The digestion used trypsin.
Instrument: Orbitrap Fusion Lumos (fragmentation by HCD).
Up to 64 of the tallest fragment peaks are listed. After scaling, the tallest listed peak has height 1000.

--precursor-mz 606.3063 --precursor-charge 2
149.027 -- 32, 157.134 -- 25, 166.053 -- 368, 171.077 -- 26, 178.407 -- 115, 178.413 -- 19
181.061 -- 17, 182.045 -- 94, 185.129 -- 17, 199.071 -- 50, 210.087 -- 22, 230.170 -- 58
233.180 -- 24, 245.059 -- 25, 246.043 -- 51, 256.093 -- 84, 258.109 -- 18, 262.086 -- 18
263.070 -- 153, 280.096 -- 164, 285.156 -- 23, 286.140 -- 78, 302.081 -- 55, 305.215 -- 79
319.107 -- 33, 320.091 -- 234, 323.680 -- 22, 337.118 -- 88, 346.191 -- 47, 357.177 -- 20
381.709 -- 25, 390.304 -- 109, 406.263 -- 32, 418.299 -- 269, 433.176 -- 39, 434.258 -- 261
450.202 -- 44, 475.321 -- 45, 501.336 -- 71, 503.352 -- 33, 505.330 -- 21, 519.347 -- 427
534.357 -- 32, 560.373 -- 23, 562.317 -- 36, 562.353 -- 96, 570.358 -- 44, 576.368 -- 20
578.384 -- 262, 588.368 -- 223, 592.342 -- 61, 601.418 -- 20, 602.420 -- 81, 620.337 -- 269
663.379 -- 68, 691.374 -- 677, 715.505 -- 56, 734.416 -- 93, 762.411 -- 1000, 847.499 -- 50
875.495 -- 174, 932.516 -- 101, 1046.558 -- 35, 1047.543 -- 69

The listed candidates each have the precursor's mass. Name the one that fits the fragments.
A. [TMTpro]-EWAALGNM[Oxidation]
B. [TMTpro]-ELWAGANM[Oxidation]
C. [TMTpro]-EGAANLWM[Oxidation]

Final answer: A, [TMTpro]-EWAALGNM[Oxidation]. Matched b and y ions per candidate: 11 for A, 5 for B and 4 for C.

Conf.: almost certain, 99%
Fragment matches:
157.134	internal-AL-CO
166.053	y1
185.129	internal-AL
262.086	y2-H2O
263.070	y2-NH3
280.096	y2
285.156	internal-LGN
305.215	whole tag
319.107	y3-H2O
320.091	y3-NH3
337.118	y3
406.263	a1
433.176	y4-NH3
434.258	b1
450.202	y4
592.342	a2
620.337	b2
663.379	a3
691.374	b3
734.416	a4
762.411	b4
847.499	a5
875.495	b5
932.516	b6
1046.558	b7